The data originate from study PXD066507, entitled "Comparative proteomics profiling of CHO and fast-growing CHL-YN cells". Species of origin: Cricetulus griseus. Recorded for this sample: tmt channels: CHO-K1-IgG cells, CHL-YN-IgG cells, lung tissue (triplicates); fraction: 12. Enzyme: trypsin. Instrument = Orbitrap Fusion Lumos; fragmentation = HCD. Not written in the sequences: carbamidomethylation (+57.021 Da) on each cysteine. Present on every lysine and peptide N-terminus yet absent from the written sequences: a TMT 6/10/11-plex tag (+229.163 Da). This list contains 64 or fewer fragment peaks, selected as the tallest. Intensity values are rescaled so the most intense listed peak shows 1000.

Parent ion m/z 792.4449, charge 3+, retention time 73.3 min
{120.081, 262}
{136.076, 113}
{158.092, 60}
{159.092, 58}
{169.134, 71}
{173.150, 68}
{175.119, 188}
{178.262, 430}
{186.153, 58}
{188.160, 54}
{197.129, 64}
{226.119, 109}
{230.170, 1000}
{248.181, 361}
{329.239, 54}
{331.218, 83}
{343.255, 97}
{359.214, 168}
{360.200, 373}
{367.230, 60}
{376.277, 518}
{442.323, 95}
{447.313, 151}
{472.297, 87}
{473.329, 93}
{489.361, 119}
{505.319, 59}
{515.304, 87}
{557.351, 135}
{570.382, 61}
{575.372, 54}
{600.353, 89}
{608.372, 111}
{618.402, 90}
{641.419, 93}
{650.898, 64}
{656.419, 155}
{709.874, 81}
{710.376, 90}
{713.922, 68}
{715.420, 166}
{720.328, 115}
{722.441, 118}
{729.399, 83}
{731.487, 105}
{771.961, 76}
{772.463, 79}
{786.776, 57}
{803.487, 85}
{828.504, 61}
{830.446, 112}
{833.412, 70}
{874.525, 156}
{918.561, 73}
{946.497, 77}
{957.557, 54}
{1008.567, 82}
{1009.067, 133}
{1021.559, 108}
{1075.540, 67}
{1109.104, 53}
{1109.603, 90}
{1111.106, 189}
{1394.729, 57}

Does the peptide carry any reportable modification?
Negative.

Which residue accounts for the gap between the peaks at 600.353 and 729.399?
The interval measures 129.046 and matches glutamate (E), residue mass 129.043.

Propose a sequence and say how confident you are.
ELQETLKELLGSTDQGR
Probability: 99%

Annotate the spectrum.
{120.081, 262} n/a
{136.076, 113} n/a
{158.092, 60} y1-17
{159.092, 58} n/a
{169.134, 71} n/a
{173.150, 68} n/a
{175.119, 188} y1
{178.262, 430} n/a
{186.153, 58} n/a
{188.160, 54} n/a
{197.129, 64} n/a
{226.119, 109} n/a
{230.170, 1000} intact tag
{248.181, 361} n/a
{329.239, 54} n/a
{331.218, 83} a1
{343.255, 97} n/a
{359.214, 168} b1
{360.200, 373} y3
{367.230, 60} n/a
{376.277, 518} n/a
{442.323, 95} n/a
{447.313, 151} n/a
{472.297, 87} b2
{473.329, 93} n/a
{489.361, 119} n/a
{505.319, 59} n/a
{515.304, 87} n/a
{557.351, 135} n/a
{570.382, 61} n/a
{575.372, 54} n/a
{600.353, 89} b3
{608.372, 111} n/a
{618.402, 90} n/a
{641.419, 93} n/a
{650.898, 64} b7^2
{656.419, 155} n/a
{709.874, 81} n/a
{710.376, 90} n/a
{713.922, 68} n/a
{715.420, 166} b8^2
{720.328, 115} y7
{722.441, 118} n/a
{729.399, 83} b4
{731.487, 105} n/a
{771.961, 76} b9^2
{772.463, 79} b9^2 iso1
{786.776, 57} parent-17^3
{803.487, 85} n/a
{828.504, 61} b10^2
{830.446, 112} b5
{833.412, 70} y8
{874.525, 156} n/a
{918.561, 73} n/a
{946.497, 77} y9
{957.557, 54} n/a
{1008.567, 82} b14^2
{1009.067, 133} y16^2
{1021.559, 108} n/a
{1075.540, 67} y10
{1109.104, 53} n/a
{1109.603, 90} n/a
{1111.106, 189} n/a
{1394.729, 57} n/a

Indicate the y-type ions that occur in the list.
y1, y3, y7, y8, y9, y10 and y16.

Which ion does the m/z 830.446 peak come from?
The peak at m/z 830.446 is b5: the first 5 residues (ELQET), charge 1+.

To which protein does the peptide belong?
FAST kinase domain-containing protein 4 (Tbrg4, G3HMC7), residues 493 to 509.

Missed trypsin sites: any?
The number of missed sites is 1: after K7.